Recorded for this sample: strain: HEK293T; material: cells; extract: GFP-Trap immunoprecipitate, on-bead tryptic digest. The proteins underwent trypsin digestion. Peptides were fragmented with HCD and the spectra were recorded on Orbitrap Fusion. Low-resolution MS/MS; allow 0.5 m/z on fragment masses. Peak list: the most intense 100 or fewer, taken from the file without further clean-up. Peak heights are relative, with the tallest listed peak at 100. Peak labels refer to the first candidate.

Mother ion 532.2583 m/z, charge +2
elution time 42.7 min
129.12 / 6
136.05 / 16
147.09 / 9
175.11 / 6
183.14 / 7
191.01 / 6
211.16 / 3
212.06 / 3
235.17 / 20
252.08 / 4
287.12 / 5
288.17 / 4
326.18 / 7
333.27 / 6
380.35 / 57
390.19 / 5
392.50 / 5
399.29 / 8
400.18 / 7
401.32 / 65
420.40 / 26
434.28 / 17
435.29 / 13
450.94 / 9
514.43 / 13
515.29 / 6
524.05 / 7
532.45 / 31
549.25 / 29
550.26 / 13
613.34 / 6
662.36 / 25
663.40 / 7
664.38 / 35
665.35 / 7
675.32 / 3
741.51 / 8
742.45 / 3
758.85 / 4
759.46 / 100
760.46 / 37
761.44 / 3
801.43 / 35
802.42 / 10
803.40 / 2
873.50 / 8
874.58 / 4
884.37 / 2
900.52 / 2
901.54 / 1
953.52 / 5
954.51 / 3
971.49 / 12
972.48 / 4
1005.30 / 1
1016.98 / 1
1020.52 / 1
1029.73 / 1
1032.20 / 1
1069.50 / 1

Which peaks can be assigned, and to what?
147.09 y1 | 333.27 y3 | 434.28 y4 | 549.25 y5 | 662.36 y6 | 759.46 y7 | 380.35 y7++ | 873.50 y8 | 191.01 b2 | 129.12 y1-H2O | 741.51 y7-H2O | 287.12 b3-H2O | 613.34 b6-NH3 | 550.26 y5 M+1 | 663.40 y6 M+1 | 760.46 y7 M+1 | 874.58 y8 M+1

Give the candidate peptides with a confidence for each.
1) CSNPLDTSVK | 99%

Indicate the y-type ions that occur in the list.
y1, y3, y4, y5, y6, y7 and y8.

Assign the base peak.
Ion: y7. m/z: 759.46. Corresponds to the last 7 residues (PLDTSVK), charge 1+.